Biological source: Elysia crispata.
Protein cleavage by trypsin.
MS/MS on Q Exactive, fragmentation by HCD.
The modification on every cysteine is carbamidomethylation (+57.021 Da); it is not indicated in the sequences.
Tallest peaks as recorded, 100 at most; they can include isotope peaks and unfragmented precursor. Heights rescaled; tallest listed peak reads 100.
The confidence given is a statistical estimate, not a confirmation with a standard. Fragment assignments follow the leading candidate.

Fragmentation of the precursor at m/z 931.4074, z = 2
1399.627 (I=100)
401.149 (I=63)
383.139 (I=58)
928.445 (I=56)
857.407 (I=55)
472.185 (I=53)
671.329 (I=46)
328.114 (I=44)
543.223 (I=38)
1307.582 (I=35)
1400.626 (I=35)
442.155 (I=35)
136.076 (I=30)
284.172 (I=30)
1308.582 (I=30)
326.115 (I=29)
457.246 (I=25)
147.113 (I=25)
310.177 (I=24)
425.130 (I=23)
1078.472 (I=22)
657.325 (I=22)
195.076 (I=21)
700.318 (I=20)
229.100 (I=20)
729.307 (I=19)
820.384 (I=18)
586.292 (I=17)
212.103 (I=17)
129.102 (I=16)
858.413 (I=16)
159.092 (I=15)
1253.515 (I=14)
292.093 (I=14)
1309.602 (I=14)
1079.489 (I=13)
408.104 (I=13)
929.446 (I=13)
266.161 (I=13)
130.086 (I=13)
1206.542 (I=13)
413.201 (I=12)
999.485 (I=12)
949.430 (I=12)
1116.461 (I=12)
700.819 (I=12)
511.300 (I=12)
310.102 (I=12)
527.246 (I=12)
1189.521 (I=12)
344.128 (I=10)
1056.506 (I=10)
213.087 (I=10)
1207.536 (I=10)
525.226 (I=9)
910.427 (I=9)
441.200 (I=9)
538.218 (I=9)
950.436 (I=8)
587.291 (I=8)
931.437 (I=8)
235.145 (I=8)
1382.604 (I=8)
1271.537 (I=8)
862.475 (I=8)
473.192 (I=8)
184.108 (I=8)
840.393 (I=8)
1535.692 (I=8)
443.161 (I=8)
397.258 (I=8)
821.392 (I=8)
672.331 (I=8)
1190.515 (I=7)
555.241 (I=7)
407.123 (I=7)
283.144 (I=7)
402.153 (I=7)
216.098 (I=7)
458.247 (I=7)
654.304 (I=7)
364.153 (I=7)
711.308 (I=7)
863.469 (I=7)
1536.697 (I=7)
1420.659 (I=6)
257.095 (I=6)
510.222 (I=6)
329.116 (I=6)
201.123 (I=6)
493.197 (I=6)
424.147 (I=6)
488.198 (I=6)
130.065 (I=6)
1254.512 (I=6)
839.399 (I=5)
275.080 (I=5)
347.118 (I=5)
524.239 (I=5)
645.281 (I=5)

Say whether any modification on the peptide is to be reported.
Nope.

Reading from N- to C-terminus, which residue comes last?
K, lysine.

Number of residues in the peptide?
The peptide is 15 residues long.

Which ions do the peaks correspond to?
147.113 -> y1 +K; 310.177 -> y2 +Y; 457.246 -> y3 +F; 586.292 -> y4 +E; 657.325 -> y5 +A; 820.384 -> y6 +Y; 949.430 -> y7 +E; 1078.472 -> y8 +E; 1206.542 -> y9 +Q; 1307.582 -> y10 +T; 1420.659 -> y11 +I; 1535.692 -> y12 +D; 212.103 -> b2 +NP; 442.155 -> b4 +DD; 555.241 -> b5 +I; 129.102 -> y1-H2O; 130.086 -> y1-NH3; 645.281 -> y10-H2O 2+; 195.076 -> b2-NH3; 310.102 -> b3-NH3; 424.147 -> b4-H2O; 425.130 -> b4-NH3; 538.218 -> b5-NH3; 184.108 -> a2; 527.246 -> a5; 328.114 -> internal-PDD; 364.153 -> internal-EYA; 441.200 -> internal-PDDI; 488.198 -> internal-TQEE; 493.197 -> internal-EEYA; 136.076 -> Y immonium; 329.116 -> internal-PDD M+1; 443.161 -> b4 M+1; 458.247 -> y3 M+1; 587.291 -> y4 M+1; 821.392 -> y6 M+1; 950.436 -> y7 M+1; 1207.536 -> y9 M+1; 1308.582 -> y10 M+1; 1536.697 -> y12 M+1

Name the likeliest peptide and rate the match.
NPDDITQEEYAEFYK
P(correct): 99%
Other contenders: n/a

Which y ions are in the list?
y1, y2, y3, y4, y5, y6, y7, y8, y9, y10, y11 and y12.

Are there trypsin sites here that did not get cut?
No missed cleavages.

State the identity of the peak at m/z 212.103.
m/z: 212.103 | Ion: b2 | Description: the first 2 residues (NP), charge 1+